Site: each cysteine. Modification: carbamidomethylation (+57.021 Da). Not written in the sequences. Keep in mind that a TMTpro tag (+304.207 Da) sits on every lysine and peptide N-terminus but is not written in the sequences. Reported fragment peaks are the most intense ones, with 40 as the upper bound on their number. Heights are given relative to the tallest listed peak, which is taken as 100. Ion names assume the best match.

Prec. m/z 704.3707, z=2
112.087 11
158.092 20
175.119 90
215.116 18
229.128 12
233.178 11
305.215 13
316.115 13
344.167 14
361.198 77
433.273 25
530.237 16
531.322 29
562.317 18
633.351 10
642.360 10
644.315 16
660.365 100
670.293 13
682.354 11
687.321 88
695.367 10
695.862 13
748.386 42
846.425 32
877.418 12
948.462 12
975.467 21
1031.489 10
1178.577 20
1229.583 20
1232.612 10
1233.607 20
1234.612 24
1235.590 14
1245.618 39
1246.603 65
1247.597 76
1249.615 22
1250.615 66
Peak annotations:
175.119  y1 +R
531.322  y5
660.365  y6 +E
846.425  y8 +AD
975.467  y9 +E
433.273  b1 +Q
562.317  b2 +E
633.351  b3 +A
748.386  b4 +D
877.418  b5 +E
948.462  b6 +A
1233.607  b9 +TLA
158.092  y1-NH3
229.128  y2-NH3
642.360  y6-H2O
1031.489  b7-H2O
695.367  p-H2O^2
695.862  p-NH3^2
316.115  int(EAD)
112.087  R-NH3 immonium
305.215  cleaved tag
1234.612  b9 M+1
ID: QEADEATLAR, probability 99%
Modifications: only the fixed ones
Monoisotopic mass: 1406.7326 Da
Precursor mass error: -4.1 ppm
Explained intensity: 48%
From protein: Glial fibrillary acidic protein (GFAP, P14136)
Protein's organism: Homo sapiens
Precursor neutral mass: 1406.727 Da
Order not fixed by the main ion series: T7-A9

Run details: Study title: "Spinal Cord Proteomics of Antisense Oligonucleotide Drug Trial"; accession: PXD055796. Source organism: Homo sapiens. Sample conditions: run type: fraction series; material: spinal cord tissue; extract: high-pH reversed-phase peptide fraction; fraction: 60. Digestion enzyme: trypsin. Fragmentation by HCD; spectra measured on Orbitrap Astral.